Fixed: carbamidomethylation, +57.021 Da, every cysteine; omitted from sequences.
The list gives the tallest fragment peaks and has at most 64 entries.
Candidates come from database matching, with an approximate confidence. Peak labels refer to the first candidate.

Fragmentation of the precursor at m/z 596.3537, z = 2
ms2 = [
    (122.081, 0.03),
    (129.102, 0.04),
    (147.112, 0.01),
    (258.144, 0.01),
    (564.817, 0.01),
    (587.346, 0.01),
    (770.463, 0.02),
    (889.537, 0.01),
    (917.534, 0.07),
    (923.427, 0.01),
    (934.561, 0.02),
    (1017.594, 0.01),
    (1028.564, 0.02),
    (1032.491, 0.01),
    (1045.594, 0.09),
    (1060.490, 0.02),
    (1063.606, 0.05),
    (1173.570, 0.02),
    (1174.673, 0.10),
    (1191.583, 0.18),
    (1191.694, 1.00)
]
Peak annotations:
147.11: y1 +K
1063.61: y8
770.46: b6
917.53: b7 +F
1045.59: b8 +Q
129.10: y1-H2O
258.14: y2-NH3
1028.56: b8-NH3
889.54: a7
1017.59: a8
587.35: p-H2O++
1191.69: p
Proposed sequence: KLRQPFFQK [very high, 99%]
Elemental formula: C57H90N16O12; Precursor mass error: +0.4 ppm; Residues whose order the peaks leave open: L2-F6

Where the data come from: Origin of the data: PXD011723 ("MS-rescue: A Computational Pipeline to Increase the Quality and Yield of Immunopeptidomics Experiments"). Origin (species): Homo sapiens. Sample preparation did not include digestion with a protease. Instrument of acquisition: Orbitrap Fusion Lumos.